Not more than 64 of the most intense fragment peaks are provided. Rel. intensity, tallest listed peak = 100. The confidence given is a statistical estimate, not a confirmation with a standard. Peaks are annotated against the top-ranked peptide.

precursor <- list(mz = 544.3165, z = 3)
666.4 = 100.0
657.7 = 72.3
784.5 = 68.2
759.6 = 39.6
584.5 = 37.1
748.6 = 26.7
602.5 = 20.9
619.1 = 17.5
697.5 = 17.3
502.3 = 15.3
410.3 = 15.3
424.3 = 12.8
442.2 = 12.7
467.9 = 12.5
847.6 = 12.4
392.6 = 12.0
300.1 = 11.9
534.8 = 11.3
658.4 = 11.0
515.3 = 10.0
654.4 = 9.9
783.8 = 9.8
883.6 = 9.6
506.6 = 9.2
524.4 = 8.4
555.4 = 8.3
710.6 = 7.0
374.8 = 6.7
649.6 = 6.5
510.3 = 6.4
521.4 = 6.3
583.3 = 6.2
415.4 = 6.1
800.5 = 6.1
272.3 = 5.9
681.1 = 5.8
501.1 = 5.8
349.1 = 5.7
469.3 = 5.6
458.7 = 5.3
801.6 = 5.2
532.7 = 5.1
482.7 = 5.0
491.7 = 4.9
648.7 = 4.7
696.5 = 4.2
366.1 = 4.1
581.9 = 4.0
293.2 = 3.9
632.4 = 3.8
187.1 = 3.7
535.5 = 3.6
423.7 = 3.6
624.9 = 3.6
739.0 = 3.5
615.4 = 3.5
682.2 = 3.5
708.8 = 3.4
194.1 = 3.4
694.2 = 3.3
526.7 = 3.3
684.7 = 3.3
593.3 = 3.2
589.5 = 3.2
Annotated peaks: 469.3 is y4; 584.5 is y5 +D; 697.5 is y6 +I; 784.5 is y7 +S; 883.6 is y8 +V; 442.2 is y8++; 521.4 is b5; 649.6 is b6 +Q; 748.6 is b7 +V; 847.6 is b8 +V; 424.3 is b8++; 467.9 is b9++ +S; 524.4 is b10++ +I; 739.0 is b14++; 515.3 is b10-H2O++
Likeliest peptide: GK(+8)LTLQVVSIDEQGK(+8)
Probability correct: 0.99
Modifications: a heavy SILAC label on K2 and a heavy SILAC label on K15; Formula: C58[13C]12H123N15[15N]4O24; Calculated monoisotopic mass: 1629.9272 Da; Error: +0.3 ppm; Matched intensity: 32%; Cleavages seen: 8 of 14

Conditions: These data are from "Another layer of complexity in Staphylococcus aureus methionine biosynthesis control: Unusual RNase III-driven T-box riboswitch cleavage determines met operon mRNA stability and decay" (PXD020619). The sample under study is from Staphylococcus aureus subsp. aureus str. Newman. Enzyme: trypsin. Fragmented by CID. Fragment masses are of low resolution, good to about 0.5 m/z.